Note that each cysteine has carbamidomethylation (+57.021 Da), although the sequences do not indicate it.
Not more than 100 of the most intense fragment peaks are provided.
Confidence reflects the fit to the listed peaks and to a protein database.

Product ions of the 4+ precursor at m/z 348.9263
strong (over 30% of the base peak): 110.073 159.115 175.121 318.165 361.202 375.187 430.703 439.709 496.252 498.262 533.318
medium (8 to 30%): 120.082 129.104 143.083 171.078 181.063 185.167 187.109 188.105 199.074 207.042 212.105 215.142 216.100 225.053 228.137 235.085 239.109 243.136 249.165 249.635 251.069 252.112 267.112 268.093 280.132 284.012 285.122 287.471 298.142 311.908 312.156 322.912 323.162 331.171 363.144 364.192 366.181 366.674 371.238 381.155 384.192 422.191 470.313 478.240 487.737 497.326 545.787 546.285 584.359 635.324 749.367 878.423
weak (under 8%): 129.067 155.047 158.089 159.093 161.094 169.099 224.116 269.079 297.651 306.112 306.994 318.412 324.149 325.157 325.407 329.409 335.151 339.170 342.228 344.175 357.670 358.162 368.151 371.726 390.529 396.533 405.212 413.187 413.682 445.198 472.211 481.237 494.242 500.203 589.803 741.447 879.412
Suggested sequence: NTSVLENHHWR
Probability correct: 99%
PTMs: none
Formula: C60H89N21O18
Monoisotopic mass: 1391.6694 Da
Mass error: +4.8 ppm
Source protein: High affinity 3',5'-cyclic-AMP phosphodiesterase 7A (PDE7A, Q13946)
Protein positions: 277-287
Precursor neutral mass: 1391.676 Da
Order not fixed by the main ion series: N1-T2
Fragment assignments: 110.07 (Imm-H); 159.09 (Imm-W); 159.12 (int. SV-CO); 169.10 (int. SV-H2O); 175.12 (y1); 187.11 (int. SV); 188.11 (a2); 199.07 (b2-NH3); 215.14 (int. LE-CO); 216.10 (b2); 224.12 (int. NH-CO); 243.14 (int. LE); 249.64 (y3(2+)); 252.11 (int. NH); 285.12 (b3-H2O); 318.17 (y4(2+)); 324.15 (int. HW); 331.17 (y7(3+)); 344.18 (y2-NH3); 361.20 (y2); 363.14 (int. ENH-H2O); 364.19 (y8(3+)); 366.67 (y5-NH3(2+)); 375.19 (y5(2+)); 381.16 (int. ENH); 384.19 (b4-H2O); 430.70 (y6-H2O(2+)); 439.71 (y6(2+)); 481.24 (y3-NH3); 487.74 (y7-NH3(2+)); 494.24 (int. LENH); 496.25 (y7(2+)); 498.26 (y3); 545.79 (y8(2+)); 546.29 (y8(2+) M+1); 635.32 (y4); 749.37 (y5)

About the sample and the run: The biological source of the sample is Homo sapiens. enzyme=trypsin. MS/MS fragmentation: HCD.